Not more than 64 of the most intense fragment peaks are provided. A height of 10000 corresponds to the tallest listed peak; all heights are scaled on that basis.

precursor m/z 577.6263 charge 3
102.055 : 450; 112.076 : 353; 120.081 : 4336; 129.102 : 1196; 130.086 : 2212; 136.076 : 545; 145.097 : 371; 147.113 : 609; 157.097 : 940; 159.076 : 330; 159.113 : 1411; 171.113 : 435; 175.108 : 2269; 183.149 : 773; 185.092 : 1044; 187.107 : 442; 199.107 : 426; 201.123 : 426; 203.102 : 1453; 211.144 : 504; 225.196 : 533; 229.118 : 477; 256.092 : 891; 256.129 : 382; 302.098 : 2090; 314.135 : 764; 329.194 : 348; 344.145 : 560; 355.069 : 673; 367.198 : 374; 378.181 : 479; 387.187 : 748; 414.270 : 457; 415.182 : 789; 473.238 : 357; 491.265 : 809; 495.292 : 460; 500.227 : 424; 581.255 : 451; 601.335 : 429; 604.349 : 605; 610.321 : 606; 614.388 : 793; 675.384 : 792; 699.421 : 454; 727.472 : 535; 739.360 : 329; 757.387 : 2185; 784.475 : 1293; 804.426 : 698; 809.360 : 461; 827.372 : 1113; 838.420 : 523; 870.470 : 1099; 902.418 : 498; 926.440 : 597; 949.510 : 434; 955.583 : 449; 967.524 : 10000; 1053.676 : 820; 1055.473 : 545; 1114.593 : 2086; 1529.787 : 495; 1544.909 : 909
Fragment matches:
  147.113 y1 +K
  367.198 y3 +YG
  495.292 y4 +K
  610.321 y5 +D
  757.387 y6 +F
  870.470 y7 +L
  967.524 y8 +P
  1114.593 y9 +F
  203.102 b2 +TT
  129.102 y1-H2O
  130.086 y1-NH3
  187.107 y2-NH3
  949.510 y8-H2O
  185.092 b2-H2O
  256.129 b3-H2O
  175.108 a2
  183.149 internal PL-CO
  201.123 internal DL-CO
  211.144 internal PL
  229.118 internal DL
  302.098 internal ADD
  344.145 internal DDL
  415.182 internal ADDL
  473.238 internal DLFP
  601.335 internal PLFDK
  120.081 immonium F
  136.076 immonium Y
First choice: TTADDLFPLFDKYGK
Chance of being right: 99%
Also possible: none in contention
PTMs: none; Chemical formula: C81H119N17O25; Theoretical neutral mass: 1729.8563 Da; Share of listed intensity explained: 62%; Backbone bonds with an ion: 9 of 14; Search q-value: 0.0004

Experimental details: Sample species: Nicotiana benthamiana. Experimental condition: material: leaf nuclear fractions and isolated Cajal bodies; extract: fluorescence-activated sorted nuclei and particles, crosslink reversed; method: label-free, Orbitrap Exploris 480, top20 HCD; pooled peak list. For digestion, trypsin was used. The peak lists were processed by MaxQuant, which moves fragments of known charge to their 1+ m/z.